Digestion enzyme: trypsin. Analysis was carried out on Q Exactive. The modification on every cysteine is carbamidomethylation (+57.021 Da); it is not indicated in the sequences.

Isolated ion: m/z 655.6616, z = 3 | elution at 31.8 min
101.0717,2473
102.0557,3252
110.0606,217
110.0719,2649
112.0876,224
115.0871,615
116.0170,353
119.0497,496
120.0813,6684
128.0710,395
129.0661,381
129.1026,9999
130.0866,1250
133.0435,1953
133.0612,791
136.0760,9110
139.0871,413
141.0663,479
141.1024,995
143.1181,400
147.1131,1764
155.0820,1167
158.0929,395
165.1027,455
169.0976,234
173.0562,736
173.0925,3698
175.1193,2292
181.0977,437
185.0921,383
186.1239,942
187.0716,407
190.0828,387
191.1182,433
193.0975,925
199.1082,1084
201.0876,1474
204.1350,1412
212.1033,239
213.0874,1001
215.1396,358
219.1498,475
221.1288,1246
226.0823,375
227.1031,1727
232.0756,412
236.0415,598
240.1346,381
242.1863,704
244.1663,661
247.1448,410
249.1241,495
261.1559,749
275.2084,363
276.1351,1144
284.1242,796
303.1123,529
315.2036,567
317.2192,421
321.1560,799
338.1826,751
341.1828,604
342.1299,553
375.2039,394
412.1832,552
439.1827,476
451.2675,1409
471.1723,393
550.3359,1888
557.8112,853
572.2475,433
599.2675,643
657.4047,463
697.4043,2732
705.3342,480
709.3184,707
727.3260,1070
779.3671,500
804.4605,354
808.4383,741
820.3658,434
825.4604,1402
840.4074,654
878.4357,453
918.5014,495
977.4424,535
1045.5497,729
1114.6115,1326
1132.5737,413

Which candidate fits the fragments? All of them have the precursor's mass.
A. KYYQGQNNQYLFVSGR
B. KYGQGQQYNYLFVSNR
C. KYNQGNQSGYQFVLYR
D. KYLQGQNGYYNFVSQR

C - KYNQGNQSGYQFVLYR. The number of matched b and y ions is 1 for A, 1 for B, 10 for C and 1 for D.

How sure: 99%
Labelled peaks: 101.0717 = imm(Q), 112.0876 = imm(R-NH3), 120.0813 = imm(F), 136.0760 = imm(Y), 158.0929 = y1-NH3, 175.1193 = y1, 321.1560 = y2-NH3, 338.1826 = y2, 375.2039 = int. QFV, 451.2675 = y3, 550.3359 = y4, 697.4043 = y5, 705.3342 = b6, 808.4383 = y6-NH3, 825.4604 = y6, 977.4424 = b9, 1045.5497 = y8, 1132.5737 = y9